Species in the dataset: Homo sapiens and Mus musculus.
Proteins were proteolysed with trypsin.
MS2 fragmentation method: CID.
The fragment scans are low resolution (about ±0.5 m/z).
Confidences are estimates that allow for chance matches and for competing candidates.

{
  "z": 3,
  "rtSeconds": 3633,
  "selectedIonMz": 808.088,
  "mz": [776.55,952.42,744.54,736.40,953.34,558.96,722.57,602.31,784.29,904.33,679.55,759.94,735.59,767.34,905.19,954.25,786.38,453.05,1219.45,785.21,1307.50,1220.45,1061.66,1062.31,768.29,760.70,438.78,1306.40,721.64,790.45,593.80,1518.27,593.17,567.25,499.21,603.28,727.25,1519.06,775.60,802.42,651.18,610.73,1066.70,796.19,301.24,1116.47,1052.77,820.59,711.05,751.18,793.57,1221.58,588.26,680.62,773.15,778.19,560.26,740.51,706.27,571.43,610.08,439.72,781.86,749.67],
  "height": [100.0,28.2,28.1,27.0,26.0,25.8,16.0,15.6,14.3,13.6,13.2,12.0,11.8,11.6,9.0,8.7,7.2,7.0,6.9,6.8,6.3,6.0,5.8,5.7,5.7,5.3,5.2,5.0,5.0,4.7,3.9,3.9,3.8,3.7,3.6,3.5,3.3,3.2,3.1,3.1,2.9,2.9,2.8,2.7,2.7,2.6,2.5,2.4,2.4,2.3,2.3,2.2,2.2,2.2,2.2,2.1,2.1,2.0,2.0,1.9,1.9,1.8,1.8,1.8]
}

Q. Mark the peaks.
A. 784.29 = y7; 952.42 = y9 +PA; 1219.45 = y12 +PGL; 759.94 = y15^2 +PDS; 301.24 = b1 +[TMT6plex]-A; 499.21 = b3 +PT; 767.34 = b7; 904.33 = b8 +H; 1116.47 = b10 +PD; 558.96 = b10^2; 602.31 = b11^2 +S; 679.55 = b13^2 +PG; 735.59 = b14^2 +L; 593.17 = b11-18^2; 768.29 = b7+i; 785.21 = y7+i; 905.19 = b8+i; 1220.45 = y12+i

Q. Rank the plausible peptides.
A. {"[TMT6plex]-APTPGGGHPDSPGLPAPAGQQQR": 0.99}

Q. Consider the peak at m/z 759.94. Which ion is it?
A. m/z 759.94 is assigned as y15^2, that is, the last 15 residues (PDSPGLPAPAGQQQR), charge 2+.

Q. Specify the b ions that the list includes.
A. b1, b3, b7, b8, b10, b11, b13 and b14.

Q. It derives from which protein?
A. Amyloid-beta A4 precursor protein-binding family A member 1 (Apba1, B2RUJ5, Mus musculus), residues 307 to 329.